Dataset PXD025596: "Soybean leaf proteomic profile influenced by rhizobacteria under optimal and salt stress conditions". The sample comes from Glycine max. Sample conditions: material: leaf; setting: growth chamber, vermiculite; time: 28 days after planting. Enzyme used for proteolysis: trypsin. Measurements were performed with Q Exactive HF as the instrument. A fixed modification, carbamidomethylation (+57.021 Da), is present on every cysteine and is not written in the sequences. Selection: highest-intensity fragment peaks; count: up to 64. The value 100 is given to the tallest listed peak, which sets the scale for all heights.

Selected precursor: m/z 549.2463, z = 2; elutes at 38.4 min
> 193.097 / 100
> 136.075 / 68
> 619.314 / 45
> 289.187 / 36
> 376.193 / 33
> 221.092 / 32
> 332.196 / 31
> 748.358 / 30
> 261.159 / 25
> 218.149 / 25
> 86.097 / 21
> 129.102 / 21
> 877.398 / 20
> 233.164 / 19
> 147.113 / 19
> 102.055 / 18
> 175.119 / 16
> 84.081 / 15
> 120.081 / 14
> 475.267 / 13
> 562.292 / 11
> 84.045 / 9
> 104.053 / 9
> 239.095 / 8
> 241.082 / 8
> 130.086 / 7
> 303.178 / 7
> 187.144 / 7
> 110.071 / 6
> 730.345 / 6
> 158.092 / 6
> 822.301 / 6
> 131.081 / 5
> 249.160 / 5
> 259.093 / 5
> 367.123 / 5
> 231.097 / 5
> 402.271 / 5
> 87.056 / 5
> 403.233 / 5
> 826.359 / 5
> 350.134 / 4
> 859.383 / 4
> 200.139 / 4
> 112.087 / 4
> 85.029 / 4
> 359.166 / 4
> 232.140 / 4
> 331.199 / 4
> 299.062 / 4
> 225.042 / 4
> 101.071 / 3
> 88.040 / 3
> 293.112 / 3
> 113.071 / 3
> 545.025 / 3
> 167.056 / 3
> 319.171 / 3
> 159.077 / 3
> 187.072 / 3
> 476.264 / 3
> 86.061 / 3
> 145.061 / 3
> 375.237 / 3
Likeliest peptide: GYEEGSVGSGR
Probability: 99%
Formula: C44H68N14O19
Calculated monoisotopic mass: 1096.4785 Da
Error: -0.4 ppm
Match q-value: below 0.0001
Measured neutral mass: 1096.478 Da
Residues the ladder does not order: G1-Y2
Fragment assignments: {"84.045": "imm(E-H2O)", "102.055": "imm(E)", "112.087": "imm(R-NH3)", "136.075": "imm(Y)", "145.061": "int(GS)", "158.092": "y1-NH3", "159.077": "int(EG-CO)", "175.119": "y1", "187.072": "int(EG)", "193.097": "a2", "221.092": "b2", "231.097": "int(EE-CO)", "232.140": "y2", "241.082": "int(EE-H2O)", "259.093": "int(EE)", "293.112": "int(YE)", "319.171": "y3", "350.134": "b3", "359.166": "y4-NH3", "376.193": "y4", "475.267": "y5", "562.292": "y6", "619.314": "y7", "730.345": "y8-H2O", "748.358": "y8", "859.383": "y9-H2O", "877.398": "y9"}